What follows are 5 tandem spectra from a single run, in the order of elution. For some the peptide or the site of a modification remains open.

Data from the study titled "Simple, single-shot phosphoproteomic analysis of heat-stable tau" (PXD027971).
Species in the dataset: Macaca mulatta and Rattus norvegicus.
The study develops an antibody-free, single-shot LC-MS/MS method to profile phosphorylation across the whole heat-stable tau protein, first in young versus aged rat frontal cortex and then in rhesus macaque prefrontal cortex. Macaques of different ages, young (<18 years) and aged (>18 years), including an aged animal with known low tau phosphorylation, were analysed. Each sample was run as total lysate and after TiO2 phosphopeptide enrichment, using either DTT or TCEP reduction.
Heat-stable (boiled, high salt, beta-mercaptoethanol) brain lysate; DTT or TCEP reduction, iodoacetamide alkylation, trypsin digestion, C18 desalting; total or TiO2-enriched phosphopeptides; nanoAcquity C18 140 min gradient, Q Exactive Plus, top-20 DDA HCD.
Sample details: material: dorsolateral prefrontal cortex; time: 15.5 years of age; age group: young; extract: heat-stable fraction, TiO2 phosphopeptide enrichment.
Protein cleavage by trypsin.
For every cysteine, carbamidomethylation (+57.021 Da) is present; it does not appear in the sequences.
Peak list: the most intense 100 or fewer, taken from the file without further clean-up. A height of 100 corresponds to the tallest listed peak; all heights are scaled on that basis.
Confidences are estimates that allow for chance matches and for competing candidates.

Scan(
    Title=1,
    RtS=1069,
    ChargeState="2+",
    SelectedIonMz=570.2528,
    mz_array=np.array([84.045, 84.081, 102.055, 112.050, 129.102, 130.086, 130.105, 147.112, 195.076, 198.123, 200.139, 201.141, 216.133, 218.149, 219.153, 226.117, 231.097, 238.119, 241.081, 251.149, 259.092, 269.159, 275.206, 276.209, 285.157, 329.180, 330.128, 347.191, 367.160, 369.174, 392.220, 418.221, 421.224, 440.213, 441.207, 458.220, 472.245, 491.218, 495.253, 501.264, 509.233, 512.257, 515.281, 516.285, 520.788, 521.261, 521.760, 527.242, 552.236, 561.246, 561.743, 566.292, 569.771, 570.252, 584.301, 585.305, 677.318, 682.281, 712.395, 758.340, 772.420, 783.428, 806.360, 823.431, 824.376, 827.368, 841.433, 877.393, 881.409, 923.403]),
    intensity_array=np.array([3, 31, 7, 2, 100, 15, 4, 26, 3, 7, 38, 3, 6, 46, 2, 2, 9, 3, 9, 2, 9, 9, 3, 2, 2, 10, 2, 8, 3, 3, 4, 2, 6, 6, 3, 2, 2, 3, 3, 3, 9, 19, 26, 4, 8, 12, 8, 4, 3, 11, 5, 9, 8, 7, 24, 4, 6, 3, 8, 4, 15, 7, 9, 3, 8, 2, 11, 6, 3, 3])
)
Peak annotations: 84.045 [imm. E-H2O] | 84.081 [imm. K-NH3] | 102.055 [a1] | 129.102 [y1-H2O] | 130.086 [y1-NH3] | 130.105 [y1-H2O 13C] | 147.112 [y1] | 200.139 [y2-H2O] | 201.141 [y2-H2O 13C] | 218.149 [y2] | 219.153 [y2 13C] | 231.097 [a2] | 241.081 [b2-H2O] | 259.092 [b2] | 329.180 [y3-H2O] | 330.128 [b3] | 347.191 [y3] | 369.174 [int(PAEA)] | 392.220 [y8-H3PO4++] | 418.221 [y4] | 440.213 [b4-H2O] | 441.207 [y8++] | 458.220 [b4] | 515.281 [y5] | 516.285 [y5 13C] | 521.261 [precursor-H3PO4++] | 521.760 [precursor-H3PO4++ 13C] | 527.242 [b5-H3PO4] | 561.246 [precursor-H2O++] | 561.743 [precursor-H2O++ 13C] | 570.252 [precursor++] | 584.301 [y6-H3PO4] | 585.305 [y6-H3PO4 13C] | 682.281 [y6] | 712.395 [y7-H3PO4] | 783.428 [y8-H3PO4] | 824.376 [b8-H3PO4] | 881.409 [y8]
Sequence: EEAKS[+79.9663]PAEAK (confident)
Calculated monoisotopic mass: 1138.4907 Da | Precursor error: +0.3 ppm

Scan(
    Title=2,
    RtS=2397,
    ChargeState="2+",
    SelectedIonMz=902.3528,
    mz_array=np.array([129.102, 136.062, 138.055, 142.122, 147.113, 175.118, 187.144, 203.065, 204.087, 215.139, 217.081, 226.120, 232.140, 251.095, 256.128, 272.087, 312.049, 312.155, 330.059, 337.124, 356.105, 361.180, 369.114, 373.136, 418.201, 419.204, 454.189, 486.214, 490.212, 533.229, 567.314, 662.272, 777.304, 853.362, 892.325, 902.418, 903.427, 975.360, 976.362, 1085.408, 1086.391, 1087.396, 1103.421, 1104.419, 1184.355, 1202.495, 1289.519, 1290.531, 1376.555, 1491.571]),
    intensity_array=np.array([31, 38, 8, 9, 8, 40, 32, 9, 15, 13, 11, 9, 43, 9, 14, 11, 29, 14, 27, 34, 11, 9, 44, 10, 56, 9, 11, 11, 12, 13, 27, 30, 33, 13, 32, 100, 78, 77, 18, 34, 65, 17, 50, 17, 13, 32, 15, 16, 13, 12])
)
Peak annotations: 175.118 [y1] | 187.144 [a2] | 203.065 [int(DS)] | 215.139 [b2] | 217.081 [int(TD)] | 232.140 [y2] | 312.155 [b3-H2O] | 361.180 [y3] | 418.201 [y4] | 419.204 [y4 13C] | 486.214 [b5-H2O] | 533.229 [y5] | 662.272 [y6] | 777.304 [y7] | 853.362 [precursor-H3PO4++] | 892.325 [y8] | 975.360 [y9-H3PO4] | 976.362 [y9-H3PO4 13C] | 1103.421 [y10-H3PO4] | 1104.419 [y10-H3PO4 13C] | 1202.495 [y11-H3PO4] | 1289.519 [y12-H3PO4] | 1290.531 [y12-H3PO4 13C] | 1376.555 [y13-H3PO4] | 1491.571 [y14-H3PO4]
Sequence: ITDSSVQT[+79.9663]DDEDGEGR (confident)
Calculated monoisotopic mass: 1802.6844 Da | Precursor error: +3.7 ppm

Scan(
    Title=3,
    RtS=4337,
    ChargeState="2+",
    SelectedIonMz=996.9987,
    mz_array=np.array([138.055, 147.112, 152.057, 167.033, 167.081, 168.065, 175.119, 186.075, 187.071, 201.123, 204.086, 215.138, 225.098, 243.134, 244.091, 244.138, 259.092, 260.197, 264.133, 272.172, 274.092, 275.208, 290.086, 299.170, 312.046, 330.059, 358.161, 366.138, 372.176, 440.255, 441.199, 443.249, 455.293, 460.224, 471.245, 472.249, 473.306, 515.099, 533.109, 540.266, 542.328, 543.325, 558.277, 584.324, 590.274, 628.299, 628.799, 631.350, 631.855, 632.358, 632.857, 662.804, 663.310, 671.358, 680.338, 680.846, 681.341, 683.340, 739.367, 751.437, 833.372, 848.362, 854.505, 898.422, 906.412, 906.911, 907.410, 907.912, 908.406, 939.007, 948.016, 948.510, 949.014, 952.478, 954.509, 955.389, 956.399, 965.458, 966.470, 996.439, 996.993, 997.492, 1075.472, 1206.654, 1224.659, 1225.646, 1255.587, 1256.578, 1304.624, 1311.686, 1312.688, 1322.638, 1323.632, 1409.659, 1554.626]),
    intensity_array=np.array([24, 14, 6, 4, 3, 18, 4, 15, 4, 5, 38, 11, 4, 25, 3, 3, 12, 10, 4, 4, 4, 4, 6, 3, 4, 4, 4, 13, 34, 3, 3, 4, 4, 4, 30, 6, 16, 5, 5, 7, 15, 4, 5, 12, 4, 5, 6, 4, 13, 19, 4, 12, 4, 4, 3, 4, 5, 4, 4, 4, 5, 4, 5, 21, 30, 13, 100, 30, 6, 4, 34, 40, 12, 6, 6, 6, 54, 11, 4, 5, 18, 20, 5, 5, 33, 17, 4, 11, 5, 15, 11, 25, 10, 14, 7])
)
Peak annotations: 147.112 [y1] | 215.138 [a2] | 243.134 [b2] | 244.138 [b2 13C] | 275.208 [y2] | 358.161 [int(EEV)] | 372.176 [b3] | 443.249 [a4] | 455.293 [y4-H2O] | 471.245 [b4] | 472.249 [b4 13C] | 473.306 [y4] | 540.266 [y10-NH3++] | 542.328 [y5-H3PO4] | 584.324 [b5] | 671.358 [b6] | 854.505 [y8-H3PO4] | 948.016 [precursor-H3PO4++] | 948.510 [precursor-H3PO4++ 13C] | 949.014 [precursor-H3PO4++ 13C2] | 952.478 [y8] | 996.993 [precursor++] | 997.492 [precursor++ 13C] | 1224.659 [y12-H3PO4] | 1304.624 [y12-H2O] | 1311.686 [y13-H3PO4] | 1312.688 [y13-H3PO4 13C] | 1322.638 [y12] | 1323.632 [y12 13C] | 1409.659 [y13]
Sequence: IEEVLSPEGSPSKS[+79.9663]PTKK (probable)
Calculated monoisotopic mass: 1991.9817 Da | Precursor error: +0.6 ppm

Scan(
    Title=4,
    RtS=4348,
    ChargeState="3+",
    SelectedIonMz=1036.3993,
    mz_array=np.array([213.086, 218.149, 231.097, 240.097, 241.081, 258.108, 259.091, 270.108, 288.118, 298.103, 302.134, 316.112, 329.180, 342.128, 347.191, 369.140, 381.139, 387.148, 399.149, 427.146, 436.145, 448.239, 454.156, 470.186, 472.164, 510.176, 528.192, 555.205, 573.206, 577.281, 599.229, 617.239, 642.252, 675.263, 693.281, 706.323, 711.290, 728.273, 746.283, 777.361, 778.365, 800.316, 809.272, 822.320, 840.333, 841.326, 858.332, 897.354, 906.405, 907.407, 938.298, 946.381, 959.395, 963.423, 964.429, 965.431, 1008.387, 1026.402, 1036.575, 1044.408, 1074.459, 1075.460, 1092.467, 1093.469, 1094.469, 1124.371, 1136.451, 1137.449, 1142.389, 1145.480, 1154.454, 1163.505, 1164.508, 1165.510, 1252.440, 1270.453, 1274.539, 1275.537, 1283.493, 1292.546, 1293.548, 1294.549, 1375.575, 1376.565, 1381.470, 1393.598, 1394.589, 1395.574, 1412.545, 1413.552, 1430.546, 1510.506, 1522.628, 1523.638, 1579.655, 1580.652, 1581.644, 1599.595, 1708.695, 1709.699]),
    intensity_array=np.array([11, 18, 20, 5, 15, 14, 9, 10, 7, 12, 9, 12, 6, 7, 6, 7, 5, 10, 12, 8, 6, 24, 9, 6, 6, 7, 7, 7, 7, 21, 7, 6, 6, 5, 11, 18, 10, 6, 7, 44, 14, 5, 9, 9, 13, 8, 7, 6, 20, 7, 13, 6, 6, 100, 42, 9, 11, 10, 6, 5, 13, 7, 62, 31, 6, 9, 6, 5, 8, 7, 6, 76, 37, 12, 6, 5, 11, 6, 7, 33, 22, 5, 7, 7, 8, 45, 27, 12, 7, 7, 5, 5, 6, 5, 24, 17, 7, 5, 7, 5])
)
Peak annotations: 213.086 [int(ET-H2O)] | 218.149 [y2] | 231.097 [int(ET)] | 240.097 [int(EQ-H2O)] | 241.081 [int(EE-H2O)] | 258.108 [int(EQ)] | 259.091 [int(EE)] | 270.108 [int(GET-H2O)] | 288.118 [int(GET)] | 298.103 [int(EEG-H2O)] | 302.134 [int(TEA)] | 316.112 [int(EEG)] | 329.180 [y3-H2O] | 347.191 [y3] | 369.140 [int(EQE-H2O)] | 387.148 [int(EQE)] | 448.239 [y4] | 472.164 [b5-H3PO4] | 577.281 [y5] | 706.323 [y6] | 777.361 [y7] | 778.365 [y7 13C] | 809.272 [b7-H2O] | 906.405 [y8] | 907.407 [y8 13C] | 963.423 [y9] | 964.429 [y9 13C] | 965.431 [y9 13C2] | 1044.408 [b10-H3PO4] | 1074.459 [y10-H2O] | 1075.460 [y10-H2O 13C] | 1092.467 [y10] | 1093.469 [y10 13C] | 1094.469 [y10 13C2] | 1124.371 [b10-H2O] | 1142.389 [b10] | 1145.480 [y11-H2O] | 1163.505 [y11] | 1164.508 [y11 13C] | 1165.510 [y11 13C2] | 1252.440 [b11-H2O] | 1270.453 [b11] | 1274.539 [y12-H2O] | 1275.537 [y12-H2O 13C] | 1292.546 [y12] | 1293.548 [y12 13C] | 1294.549 [y12 13C2] | 1375.575 [y13-H2O] | 1376.565 [y13-NH3] | 1381.470 [b12-H2O] | 1393.598 [y13] | 1394.589 [y13 13C] | 1430.546 [b13-H3PO4] | 1510.506 [b13-H2O] | 1522.628 [y14] | 1523.638 [y14 13C] | 1579.655 [y15] | 1580.652 [y15 13C] | 1581.644 [y15 13C2] | 1708.695 [y16] | 1709.699 [y16 13C]
Sequence: EGSS[+79.9663]EKEEGEQEEGETEAEGEAEETEAK (possible) or EGS[+79.9663]SEKEEGEQEEGETEAEGEAEETEAK (possible)
The peaks do not settle the modification site.
Protein: Neurofilament medium polypeptide (NEFM, F6XT64) | Residues: 559-586 | Species: Macaca mulatta

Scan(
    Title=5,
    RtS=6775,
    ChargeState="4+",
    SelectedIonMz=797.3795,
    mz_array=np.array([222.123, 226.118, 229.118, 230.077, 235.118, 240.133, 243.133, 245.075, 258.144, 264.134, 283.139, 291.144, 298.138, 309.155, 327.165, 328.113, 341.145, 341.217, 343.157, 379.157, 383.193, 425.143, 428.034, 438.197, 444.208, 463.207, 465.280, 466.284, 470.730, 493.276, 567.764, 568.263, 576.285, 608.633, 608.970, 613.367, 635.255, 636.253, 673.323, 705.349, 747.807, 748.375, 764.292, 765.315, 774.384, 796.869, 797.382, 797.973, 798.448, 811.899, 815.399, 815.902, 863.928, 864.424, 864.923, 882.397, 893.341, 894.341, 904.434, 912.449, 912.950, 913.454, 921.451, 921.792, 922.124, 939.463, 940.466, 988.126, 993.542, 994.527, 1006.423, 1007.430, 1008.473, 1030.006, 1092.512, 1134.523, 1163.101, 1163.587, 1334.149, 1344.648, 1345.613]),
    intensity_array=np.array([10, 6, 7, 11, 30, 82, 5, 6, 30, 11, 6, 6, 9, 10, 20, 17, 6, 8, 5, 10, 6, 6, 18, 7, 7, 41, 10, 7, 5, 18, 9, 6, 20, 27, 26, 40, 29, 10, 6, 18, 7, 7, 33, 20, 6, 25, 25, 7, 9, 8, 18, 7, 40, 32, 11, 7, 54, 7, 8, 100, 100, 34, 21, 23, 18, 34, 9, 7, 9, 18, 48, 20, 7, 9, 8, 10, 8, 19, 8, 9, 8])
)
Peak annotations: 226.118 [int(QP)] | 230.077 [int(GDG)] | 235.118 [int(PH)] | 240.133 [b2-H2O] | 243.133 [int(LE)] | 258.144 [b2] | 327.165 [b3-H3PO4] | 341.145 [int(PDQ)] | 383.193 [int(PPST)] | 425.143 [b3] | 438.197 [int(PPDQ)] | 463.207 [y4] | 567.764 [y10++] | 568.263 [y10++ 13C] | 576.285 [y16+++] | 608.633 [y17+++] | 608.970 [y17+++ 13C] | 635.255 [y6] | 636.253 [y6 13C] | 764.292 [y7] | 797.382 [precursor++++] | 815.399 [y15++] | 815.902 [y15++ 13C] | 863.928 [y16++] | 864.424 [y16++ 13C] | 864.923 [y16++ 13C2] | 893.341 [y8] | 894.341 [y8 13C] | 912.449 [y17++] | 912.950 [y17++ 13C] | 913.454 [y17++ 13C2] | 921.451 [y26+++] | 921.792 [y26+++ 13C] | 922.124 [y26+++ 13C2] | 1006.423 [y9] | 1007.430 [y9 13C] | 1134.523 [y10] | 1163.101 [y22++] | 1344.648 [y12]
Sequence: EKS[+79.9663]PPDQPAVPHPPPSTPIKLEEGDGCAR (probable)
Calculated monoisotopic mass: 3185.4853 Da | Precursor error: +1.1 ppm | Protein: Alpha-adducin (ADD1, A0A1D5R5T2) | Residues: 660-688 | Species: Macaca mulatta